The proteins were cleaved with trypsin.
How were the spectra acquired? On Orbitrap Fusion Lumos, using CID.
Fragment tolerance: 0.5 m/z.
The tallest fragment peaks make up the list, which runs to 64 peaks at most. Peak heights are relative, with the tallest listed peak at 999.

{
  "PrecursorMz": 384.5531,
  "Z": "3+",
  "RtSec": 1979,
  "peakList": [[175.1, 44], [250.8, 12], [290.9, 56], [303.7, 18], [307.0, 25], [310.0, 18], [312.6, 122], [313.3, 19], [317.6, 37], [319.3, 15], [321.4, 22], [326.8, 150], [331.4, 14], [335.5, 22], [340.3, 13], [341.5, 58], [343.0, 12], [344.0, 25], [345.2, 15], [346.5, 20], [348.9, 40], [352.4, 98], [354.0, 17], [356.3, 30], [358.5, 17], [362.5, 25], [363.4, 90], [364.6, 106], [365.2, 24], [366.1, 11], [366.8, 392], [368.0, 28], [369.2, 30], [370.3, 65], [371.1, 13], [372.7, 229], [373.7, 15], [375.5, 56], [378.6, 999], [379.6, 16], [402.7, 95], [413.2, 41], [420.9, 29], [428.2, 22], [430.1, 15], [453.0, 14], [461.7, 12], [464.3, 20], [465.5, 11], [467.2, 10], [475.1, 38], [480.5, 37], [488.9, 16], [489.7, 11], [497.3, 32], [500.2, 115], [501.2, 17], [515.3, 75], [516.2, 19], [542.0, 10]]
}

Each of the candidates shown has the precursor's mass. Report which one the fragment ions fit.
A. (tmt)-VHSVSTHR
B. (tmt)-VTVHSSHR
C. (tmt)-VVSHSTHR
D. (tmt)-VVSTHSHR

Answer: C
Ion types: b and y; matched: 10 for A, 5 for B, 13 for C and 8 for D.

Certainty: 0.98
Peak assignments: 175.1: y1 | 326.8: b4²⁺ or b7³⁺ | 370.3: b5²⁺ | 378.6: parent-H2O³⁺ | 413.2: y3 | 420.9: b6²⁺ | 428.2: b2 | 497.3: b3-H2O | 500.2: y4 | 501.2: y4 13C | 515.3: b3 | 516.2: b3 13C